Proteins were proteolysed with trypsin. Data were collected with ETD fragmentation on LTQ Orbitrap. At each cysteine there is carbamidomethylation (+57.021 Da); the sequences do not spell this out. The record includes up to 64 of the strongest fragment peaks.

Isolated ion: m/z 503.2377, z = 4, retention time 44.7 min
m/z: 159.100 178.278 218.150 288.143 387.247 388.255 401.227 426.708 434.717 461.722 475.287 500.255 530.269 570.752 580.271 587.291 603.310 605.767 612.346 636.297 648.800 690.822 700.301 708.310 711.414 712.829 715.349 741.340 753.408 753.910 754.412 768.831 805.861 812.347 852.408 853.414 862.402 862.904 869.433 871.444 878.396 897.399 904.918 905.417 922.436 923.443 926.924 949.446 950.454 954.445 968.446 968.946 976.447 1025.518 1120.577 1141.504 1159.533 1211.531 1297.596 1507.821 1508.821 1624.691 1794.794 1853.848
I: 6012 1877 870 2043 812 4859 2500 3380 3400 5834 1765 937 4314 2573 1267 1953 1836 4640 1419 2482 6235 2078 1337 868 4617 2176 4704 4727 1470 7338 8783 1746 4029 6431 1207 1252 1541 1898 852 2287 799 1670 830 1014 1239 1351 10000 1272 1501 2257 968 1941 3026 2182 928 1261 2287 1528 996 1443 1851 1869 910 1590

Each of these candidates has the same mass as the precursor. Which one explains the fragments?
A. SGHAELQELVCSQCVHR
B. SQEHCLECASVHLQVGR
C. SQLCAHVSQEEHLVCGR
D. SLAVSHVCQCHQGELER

Answer: D

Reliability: 99%
Labelled peaks: z_1 = 159.10, c_2 = 218.15, z_2 = 288.14, c_4-H = 387.25, c_4 = 388.26, z_3 = 401.23, z_7++ = 426.71, c_5 = 475.29, c_9++ = 500.26, z_4 = 530.27, z_9++ = 570.75, c_10++ = 580.27, z_5 = 587.29, y_5 = 603.31, c_6 = 612.35, z_16+++ = 636.30, c_11++ = 648.80, z_11++ = 700.30, c_7 = 711.41, c_12++ = 712.83, z_6 = 715.35, c_13++ = 741.34, z_12++ = 768.83, c_14++ = 805.86, z_13++ = 812.35, z_7 = 852.41, z_7+H = 853.41, c_15++ = 862.40, c_15++ 13C = 862.90, c_8 = 871.44, z_15++ = 897.40, c_16++ = 926.92, z_9+H = 1141.50, c_10 = 1159.53, z_13+H = 1624.69, z_15+H = 1794.79